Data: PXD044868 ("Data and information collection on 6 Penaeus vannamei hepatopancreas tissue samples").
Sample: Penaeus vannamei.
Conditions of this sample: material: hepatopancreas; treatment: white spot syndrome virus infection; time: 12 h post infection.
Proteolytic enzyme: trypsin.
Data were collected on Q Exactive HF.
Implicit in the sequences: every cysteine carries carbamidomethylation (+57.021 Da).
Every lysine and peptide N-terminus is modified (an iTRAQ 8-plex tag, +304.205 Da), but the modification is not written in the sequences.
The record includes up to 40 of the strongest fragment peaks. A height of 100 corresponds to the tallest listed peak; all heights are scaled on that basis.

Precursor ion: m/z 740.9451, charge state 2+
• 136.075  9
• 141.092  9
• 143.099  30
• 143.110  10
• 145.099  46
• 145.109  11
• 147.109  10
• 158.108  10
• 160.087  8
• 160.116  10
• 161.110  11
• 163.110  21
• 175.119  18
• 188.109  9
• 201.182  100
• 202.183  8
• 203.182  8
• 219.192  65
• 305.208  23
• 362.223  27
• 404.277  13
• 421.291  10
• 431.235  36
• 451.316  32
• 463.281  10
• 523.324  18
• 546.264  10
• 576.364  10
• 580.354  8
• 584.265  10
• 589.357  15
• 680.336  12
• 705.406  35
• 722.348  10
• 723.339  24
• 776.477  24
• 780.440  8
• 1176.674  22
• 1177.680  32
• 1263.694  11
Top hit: GTLEPVEK, probability 99%
PTMs: only the fixed ones
Precursor error: -0.1 ppm
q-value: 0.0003
Residues whose order the peaks leave open: G1-T2, P5-V6
Explained peaks:
y1: 451.316
y2: 580.354
y4: 776.477
b2: 463.281
b3: 576.364
b4: 705.406
tag ion: 305.208